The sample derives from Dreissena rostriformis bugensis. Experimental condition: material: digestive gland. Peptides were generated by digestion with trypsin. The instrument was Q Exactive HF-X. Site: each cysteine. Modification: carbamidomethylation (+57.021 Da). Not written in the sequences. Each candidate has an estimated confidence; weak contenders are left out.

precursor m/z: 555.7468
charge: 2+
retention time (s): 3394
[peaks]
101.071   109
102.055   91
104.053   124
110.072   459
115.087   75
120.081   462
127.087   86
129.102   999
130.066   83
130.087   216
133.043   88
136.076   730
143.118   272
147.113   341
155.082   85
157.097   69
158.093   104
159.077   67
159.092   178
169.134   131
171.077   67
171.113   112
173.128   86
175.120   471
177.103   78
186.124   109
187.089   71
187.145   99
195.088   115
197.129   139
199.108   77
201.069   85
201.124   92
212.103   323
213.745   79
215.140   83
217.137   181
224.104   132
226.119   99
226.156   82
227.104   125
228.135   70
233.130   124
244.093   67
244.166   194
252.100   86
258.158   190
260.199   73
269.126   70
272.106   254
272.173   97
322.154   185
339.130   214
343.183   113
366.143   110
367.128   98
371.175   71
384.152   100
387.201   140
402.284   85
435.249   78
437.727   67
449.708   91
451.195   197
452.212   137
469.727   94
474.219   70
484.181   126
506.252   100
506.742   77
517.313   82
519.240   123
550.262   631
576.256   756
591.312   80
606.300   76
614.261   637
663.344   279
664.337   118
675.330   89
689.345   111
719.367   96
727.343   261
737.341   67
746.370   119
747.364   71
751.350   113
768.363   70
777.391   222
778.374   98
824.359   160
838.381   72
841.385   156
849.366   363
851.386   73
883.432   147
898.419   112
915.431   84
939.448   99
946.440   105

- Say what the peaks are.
  102.055 immonium E; 104.053 immonium M; 136.076 immonium Y; 158.093 y1-NH3; 175.120 y1; 252.100 b3-H2O; 258.158 y2-CH4SO; 269.126 int(GPN); 322.154 y2; 366.143 b4-H2O; 367.128 b4-NH3; 384.152 b4; 387.201 y3-CH4SO; 437.727 y7-CH4SO²⁺; 451.195 y3; 469.727 y7²⁺; 550.262 y4-CH4SO; 614.261 y4; 663.344 y5-CH4SO; 727.343 y5; 777.391 y6-CH4SO; 824.359 y6-NH3; 841.385 y6

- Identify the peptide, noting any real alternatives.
  DGPNIYEM[Oxidation]R (confidence 99%)

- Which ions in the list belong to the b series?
  b4.